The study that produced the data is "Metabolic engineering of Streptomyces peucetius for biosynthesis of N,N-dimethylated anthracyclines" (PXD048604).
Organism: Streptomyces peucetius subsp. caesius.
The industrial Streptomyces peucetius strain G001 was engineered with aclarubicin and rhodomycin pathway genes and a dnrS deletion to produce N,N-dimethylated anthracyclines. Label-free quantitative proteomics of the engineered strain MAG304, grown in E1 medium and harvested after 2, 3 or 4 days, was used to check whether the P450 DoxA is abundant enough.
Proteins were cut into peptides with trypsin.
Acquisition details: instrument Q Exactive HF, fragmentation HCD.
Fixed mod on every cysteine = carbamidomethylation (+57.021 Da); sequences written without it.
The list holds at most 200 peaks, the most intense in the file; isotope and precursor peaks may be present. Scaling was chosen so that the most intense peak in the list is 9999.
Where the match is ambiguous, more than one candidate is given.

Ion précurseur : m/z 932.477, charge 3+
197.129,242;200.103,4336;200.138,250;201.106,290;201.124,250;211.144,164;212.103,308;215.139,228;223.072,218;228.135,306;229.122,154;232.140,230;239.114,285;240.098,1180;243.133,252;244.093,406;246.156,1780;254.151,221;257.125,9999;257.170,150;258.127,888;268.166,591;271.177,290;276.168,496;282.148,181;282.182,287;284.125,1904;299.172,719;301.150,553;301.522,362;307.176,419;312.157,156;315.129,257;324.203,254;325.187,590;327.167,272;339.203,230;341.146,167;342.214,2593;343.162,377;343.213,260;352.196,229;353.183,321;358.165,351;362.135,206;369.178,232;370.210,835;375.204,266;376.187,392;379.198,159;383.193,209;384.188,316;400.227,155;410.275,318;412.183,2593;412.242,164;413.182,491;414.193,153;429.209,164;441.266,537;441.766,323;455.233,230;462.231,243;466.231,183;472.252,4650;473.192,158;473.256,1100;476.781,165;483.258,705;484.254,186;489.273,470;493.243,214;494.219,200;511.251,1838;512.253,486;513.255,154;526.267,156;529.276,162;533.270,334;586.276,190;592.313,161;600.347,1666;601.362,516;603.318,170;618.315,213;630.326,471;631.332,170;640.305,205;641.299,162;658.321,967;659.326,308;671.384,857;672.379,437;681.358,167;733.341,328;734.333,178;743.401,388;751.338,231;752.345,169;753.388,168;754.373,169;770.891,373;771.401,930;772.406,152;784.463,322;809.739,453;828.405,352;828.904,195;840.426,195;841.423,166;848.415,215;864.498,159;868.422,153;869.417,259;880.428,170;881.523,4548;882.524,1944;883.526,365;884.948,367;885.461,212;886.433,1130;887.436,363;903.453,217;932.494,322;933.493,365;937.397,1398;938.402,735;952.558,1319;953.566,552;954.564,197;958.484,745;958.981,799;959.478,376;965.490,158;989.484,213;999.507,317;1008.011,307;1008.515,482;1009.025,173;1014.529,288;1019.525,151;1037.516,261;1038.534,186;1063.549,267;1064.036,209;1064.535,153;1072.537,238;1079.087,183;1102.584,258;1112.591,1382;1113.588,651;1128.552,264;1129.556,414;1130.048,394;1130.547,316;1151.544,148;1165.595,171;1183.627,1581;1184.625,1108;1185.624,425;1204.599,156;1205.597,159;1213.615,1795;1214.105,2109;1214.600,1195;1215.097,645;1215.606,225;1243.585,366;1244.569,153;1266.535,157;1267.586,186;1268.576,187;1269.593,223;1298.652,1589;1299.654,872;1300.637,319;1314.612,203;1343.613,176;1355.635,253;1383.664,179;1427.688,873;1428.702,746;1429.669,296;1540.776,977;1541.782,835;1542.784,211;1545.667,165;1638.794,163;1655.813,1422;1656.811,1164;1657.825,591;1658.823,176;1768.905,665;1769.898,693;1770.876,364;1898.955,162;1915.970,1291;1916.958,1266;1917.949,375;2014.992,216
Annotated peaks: b2 at 200.103, AK internal at 200.138, b2 M+1 at 201.106, LP internal at 211.144, LE-CO internal at 215.139, QV internal at 228.135, b3-H2O at 239.114, b3-NH3 at 240.098, LE internal at 243.133, DQ internal at 244.093, y2 at 246.156, b3 at 257.125, b3 M+1 at 258.127, GLP internal at 268.166, LPA internal at 282.182, PAD internal at 284.125, QGL internal at 299.172, ADQ internal at 315.129, GLPA internal at 339.203, a4 at 342.214, DQV internal at 343.162, b4-H2O at 352.196, b4-NH3 at 353.183, b4 at 370.210, y3 at 375.204, FLD internal at 376.187, PLAK internal at 410.275, PADQ internal at 412.183, PADQ internal M+1 at 413.182, y8^2 at 441.266, y8^2 M+1 at 441.766, y4-NH3 at 455.233, y4 at 472.252, DLED internal at 473.192, y4 M+1 at 473.256, y9^2 at 476.781, FLDL internal at 489.273, PADQV internal at 511.251, PADQV internal M+1 at 512.253, PADQV internal M+2 at 513.255, y11^2 at 592.313, y5 at 600.347, PADQVF internal at 658.321, PADQVF internal M+1 at 659.326, y6 at 671.384, y14^2 at 770.891, y7 at 784.463, y15^2 at 828.405, y15^2 M+1 at 828.904, y8-NH3 at 864.498, y8 at 881.523, y8 M+1 at 882.524, y8 M+2 at 883.526, y16^2 at 884.948, y9 at 952.558, y9 M+1 at 953.566, y9 M+2 at 954.564, y17^2 at 958.484, y17^2 M+1 at 958.981, y17^2 M+2 at 959.478, y18-NH3^2 at 999.507, y18^2 at 1008.011, y18^2 M+1 at 1008.515, y18^2 M+2 at 1009.025, y19-NH3^2 at 1063.549, y10 at 1112.591, y10 M+1 at 1113.588, y20^2 at 1129.556, y11 at 1183.627, y11 M+1 at 1184.625, y11 M+2 at 1185.624, y22-H2O^2 at 1204.599, y22^2 at 1213.615, y12 at 1298.652, y12 M+1 at 1299.654, y13 at 1427.688, y13 M+1 at 1428.702, y14 at 1540.776, y14 M+1 at 1541.782, y14 M+2 at 1542.784, y15-NH3 at 1638.794, y15 at 1655.813, y15 M+1 at 1656.811, y15 M+2 at 1657.825, y15 M+3 at 1658.823, y16 at 1768.905, y16 M+1 at 1769.898, y17-NH3 at 1898.955, y17 at 1915.970, y17 M+1 at 1916.958, y17 M+2 at 1917.949
Interpretation: AQGLPADQVFLDLEDACAPLAKPEAR (secure)
Modified residues: only the fixed ones
Elemental formula: C122H195N33O40S
Calculated monoisotopic mass: 2794.3960 Da
Matched intensity: 71%
Cleavages seen: 21 of 25
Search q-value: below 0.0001